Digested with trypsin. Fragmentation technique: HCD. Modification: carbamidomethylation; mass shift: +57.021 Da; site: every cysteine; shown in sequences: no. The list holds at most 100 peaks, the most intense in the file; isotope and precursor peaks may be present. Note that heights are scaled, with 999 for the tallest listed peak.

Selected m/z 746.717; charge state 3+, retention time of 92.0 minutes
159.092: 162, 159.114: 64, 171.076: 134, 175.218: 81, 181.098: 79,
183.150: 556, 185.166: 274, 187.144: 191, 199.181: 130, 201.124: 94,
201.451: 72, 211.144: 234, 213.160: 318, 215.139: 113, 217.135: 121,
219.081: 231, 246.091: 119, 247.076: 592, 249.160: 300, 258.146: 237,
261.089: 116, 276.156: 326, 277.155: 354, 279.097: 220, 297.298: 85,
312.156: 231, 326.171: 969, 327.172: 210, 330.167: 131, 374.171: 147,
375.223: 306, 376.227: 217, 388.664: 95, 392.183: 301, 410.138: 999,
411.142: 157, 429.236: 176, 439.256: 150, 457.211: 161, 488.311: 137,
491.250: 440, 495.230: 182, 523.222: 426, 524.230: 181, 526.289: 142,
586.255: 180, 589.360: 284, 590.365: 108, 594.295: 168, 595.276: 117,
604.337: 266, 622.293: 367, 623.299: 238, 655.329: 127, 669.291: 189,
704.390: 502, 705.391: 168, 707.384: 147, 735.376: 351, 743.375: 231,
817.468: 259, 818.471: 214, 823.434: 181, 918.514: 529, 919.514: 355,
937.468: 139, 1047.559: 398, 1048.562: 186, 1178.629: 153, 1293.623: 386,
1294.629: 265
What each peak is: 276.16 -> y2+ +EK | 375.22 -> y3+ +V | 488.31 -> y4+ +L | 589.36 -> y5+ +T | 704.39 -> y6+ +D | 817.47 -> y7+ +I | 918.51 -> y8+ +T | 1047.56 -> y9+ +E | 1293.62 -> y11+ +DM | 247.08 -> b2+ +MD | 410.14 -> b3+ +Y | 523.22 -> b4+ +I | 622.29 -> b5+ +V | 735.38 -> b6+ +L | 258.15 -> y2-H2O+ | 743.38 -> y13-H2O++ | 219.08 -> a2+ | 495.23 -> a4+ | 594.30 -> a5+ | 707.38 -> a6+ | 183.15 -> internal LP-CO | 185.17 -> internal IV-CO | 187.14 -> internal TI-CO | 211.14 -> internal LP | 213.16 -> internal IV | 215.14 -> internal TI | 249.16 -> internal YI-CO | 261.09 -> internal ME | 277.16 -> internal YI | 279.10 -> internal DY | 312.16 -> internal TID-H2O | 326.17 -> internal PID | 330.17 -> internal TID | 376.23 -> internal YIV | 392.18 -> internal DYI | 429.24 -> internal DTLV | 439.26 -> internal LPID | 457.21 -> internal PIDM | 491.25 -> internal DYIV | 586.26 -> internal PIDME | 327.17 -> internal PID iso1 | 411.14 -> b3+ iso1 | 524.23 -> b4+ iso1 | 590.37 -> y5+ iso1 | 623.30 -> b5+ iso1 | 705.39 -> y6+ iso1 | 818.47 -> y7+ iso1 | 919.51 -> y8+ iso1 | 1048.56 -> y9+ iso1 | 1294.63 -> y11+ iso1
Possible peptides:
1. MDYIVLPIDMETIDTLVEK | confident
Modified residues: none
Chemical formula: C100H164N20O33S2
Calculated mass: 2237.1211 Da
Explained intensity: 85%
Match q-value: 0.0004
Peptide ends: one end was not made by the enzyme
Order not shown by the fragments: M1-D2, P7-I8, D9-M10, E18-K19